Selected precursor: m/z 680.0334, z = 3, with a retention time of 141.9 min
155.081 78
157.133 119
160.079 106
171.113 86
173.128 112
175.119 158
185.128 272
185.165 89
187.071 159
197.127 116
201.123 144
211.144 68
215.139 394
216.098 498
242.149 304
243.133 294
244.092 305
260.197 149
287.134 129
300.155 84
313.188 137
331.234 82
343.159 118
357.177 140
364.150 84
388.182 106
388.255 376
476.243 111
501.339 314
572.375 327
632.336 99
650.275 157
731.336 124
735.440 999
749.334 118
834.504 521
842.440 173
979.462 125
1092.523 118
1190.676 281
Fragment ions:
y2	260.20
y3	331.23
y4	388.26
y5	501.34
y6	572.38
y7	735.44
y8	834.50
y12	1190.68
b2	216.10
b3	287.13
b4	388.18
b6	650.28
b7-H2O	731.34
internal-AL-CO	157.13
internal-LG	171.11
internal-AL	185.13
internal-GE	187.07
internal-EL-CO	215.14
internal-ALG	242.15
internal-EL	243.13
internal-GGE	244.09
internal-GEL	300.16
internal-VVGG	313.19
internal-VGGE	343.16
internal-GGEL	357.18
internal-TFD	364.15
Best hit: SQATFDVVGGELVYALGALK - 99%
Formula: C93H148N22O29 | Matched intensity: 80% | Cleavages seen: 12 of 19 | Observed mass: 2037.078 Da | Order not fixed by the main ion series: S1-Q2, F5-D6, G9-L12, L19-K20

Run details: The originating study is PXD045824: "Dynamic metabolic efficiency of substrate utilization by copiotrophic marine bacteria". Species listed for the study: Alteromonas macleodii and Ruegeria pomeroyi DSS-3. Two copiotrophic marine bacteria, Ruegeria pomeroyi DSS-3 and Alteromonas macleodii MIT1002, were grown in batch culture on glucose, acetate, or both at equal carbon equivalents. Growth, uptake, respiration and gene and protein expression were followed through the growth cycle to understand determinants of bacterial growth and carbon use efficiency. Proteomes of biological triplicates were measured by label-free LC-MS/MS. Proteins were digested with trypsin. The mass spectrometer used for acquisition was Orbitrap Fusion.